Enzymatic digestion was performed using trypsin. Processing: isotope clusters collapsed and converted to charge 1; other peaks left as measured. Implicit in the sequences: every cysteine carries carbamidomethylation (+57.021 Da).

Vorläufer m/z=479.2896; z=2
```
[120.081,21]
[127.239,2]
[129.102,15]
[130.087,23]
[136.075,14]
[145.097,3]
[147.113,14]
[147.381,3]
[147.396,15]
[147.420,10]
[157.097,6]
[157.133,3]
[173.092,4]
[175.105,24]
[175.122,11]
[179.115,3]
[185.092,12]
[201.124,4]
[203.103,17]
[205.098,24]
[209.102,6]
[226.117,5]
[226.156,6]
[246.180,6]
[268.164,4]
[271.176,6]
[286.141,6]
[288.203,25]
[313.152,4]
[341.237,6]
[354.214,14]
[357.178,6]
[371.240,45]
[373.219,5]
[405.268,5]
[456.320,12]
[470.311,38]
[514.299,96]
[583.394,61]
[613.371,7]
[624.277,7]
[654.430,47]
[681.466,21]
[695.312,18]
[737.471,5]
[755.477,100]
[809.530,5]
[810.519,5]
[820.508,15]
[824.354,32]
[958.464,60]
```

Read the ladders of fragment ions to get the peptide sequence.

The precursor appears at m/z 479.2896 with charge 2+; its neutral mass is 956.565 Da.

y series, C-terminal residue first, counted from water plus a proton (19.018):
y1 175.122: +156.104 = R
y3 371.240: +196.118 = maybe P + V; order not shown
y4 470.311: +99.071 = V
y5 583.394: +113.083 = L/I
y6 654.430: +71.036 = A
y7 755.477: +101.047 = T
The last y ion falls 202.09 short of MH+, which corresponds to maybe A + M, or T + T; order not shown

Reading, N- to C-terminus: [202.09]TALV[196.118]R (unresolved stretches are given as masses). Mass does not tell L from I, so L stands for either.

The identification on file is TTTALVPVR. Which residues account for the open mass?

202.09 Da is TT, whose residues add up to 202.095.
196.118 Da is PV, whose residues add up to 196.121.
The peptide's calculated mass is 956.565 Da.

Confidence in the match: 99%
Explained peaks: internal TA-CO (145.097) | internal TA (173.092) | a2 (175.105) | y1 (175.122) | b2-H2O (185.092) | b2 (203.103) | b3-H2O (286.141) | y3-NH3 (354.214) | b4-H2O (357.178) | y3 (371.240) | y4 (470.311) | y5 (583.394) | y6 (654.430) | y7-H2O (737.471) | y7 (755.477)